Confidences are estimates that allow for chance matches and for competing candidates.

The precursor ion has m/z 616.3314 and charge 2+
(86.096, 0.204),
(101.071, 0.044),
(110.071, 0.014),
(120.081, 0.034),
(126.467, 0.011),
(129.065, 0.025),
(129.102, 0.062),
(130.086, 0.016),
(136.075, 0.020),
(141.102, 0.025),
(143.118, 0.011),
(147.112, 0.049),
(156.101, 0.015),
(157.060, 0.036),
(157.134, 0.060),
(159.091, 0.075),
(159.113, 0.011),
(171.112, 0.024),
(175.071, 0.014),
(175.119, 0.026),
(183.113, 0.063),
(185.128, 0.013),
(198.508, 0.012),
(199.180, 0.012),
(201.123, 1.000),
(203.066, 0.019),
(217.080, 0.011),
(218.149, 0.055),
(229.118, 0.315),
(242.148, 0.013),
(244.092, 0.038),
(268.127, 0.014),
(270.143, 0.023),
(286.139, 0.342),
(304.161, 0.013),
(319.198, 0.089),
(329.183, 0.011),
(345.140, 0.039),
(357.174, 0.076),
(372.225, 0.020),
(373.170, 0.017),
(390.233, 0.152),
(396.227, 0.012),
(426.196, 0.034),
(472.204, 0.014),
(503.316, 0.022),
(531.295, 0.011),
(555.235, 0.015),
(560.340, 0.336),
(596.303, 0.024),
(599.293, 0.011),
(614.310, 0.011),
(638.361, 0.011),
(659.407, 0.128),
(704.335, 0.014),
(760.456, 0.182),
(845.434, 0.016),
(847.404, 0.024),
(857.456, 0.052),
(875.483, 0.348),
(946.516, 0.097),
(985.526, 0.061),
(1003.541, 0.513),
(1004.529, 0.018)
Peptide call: DLGADTVGIATAK
Probability: 0.99
PTMs: none
Chemical formula: C52H90N14O20
Matched intensity: 87%
From protein: Peptidase A1 domain-containing protein (SMACR_03712, A0A8S8ZYK3)
Position in protein: 383-395
Species: Sordaria macrospora
Measured neutral mass: 1230.648 Da
Stretches of unproven order: D1-L2
Fragment matches:
147.112	y1 +K
218.149	y2 +A
319.198	y3 +T
390.233	y4 +A
503.316	y5 +I
560.340	y6 +G
659.407	y7 +V
760.456	y8 +T
875.483	y9 +D
946.516	y10 +A
1003.541	y11 +G
229.118	b2 +DL
286.139	b3 +G
357.174	b4 +A
472.204	b5 +D
129.102	y1-18
130.086	y1-17
372.225	y4-18
985.526	y11-18
268.127	b3-18
555.235	b6-18
201.123	a2
329.183	a4
101.071	internal GA-28
129.065	internal GA
143.118	internal LG-28
157.134	internal IA-28
171.112	internal LG
185.128	internal IA
217.080	internal DT
242.148	internal LGA
244.092	internal GAD
345.140	internal GADT
373.170	internal DTVG
86.096	imm(L/I)

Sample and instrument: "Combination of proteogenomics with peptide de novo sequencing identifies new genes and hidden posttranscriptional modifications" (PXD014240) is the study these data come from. The sample material stems from Sordaria macrospora. Sample conditions: strain: R19027 (wild type); genotype: wild type; genome: PRJNA391581; material: mycelium; time: 7 days; medium: BMM liquid medium; method: trypsin digestion, pH 8. Protease used: trypsin.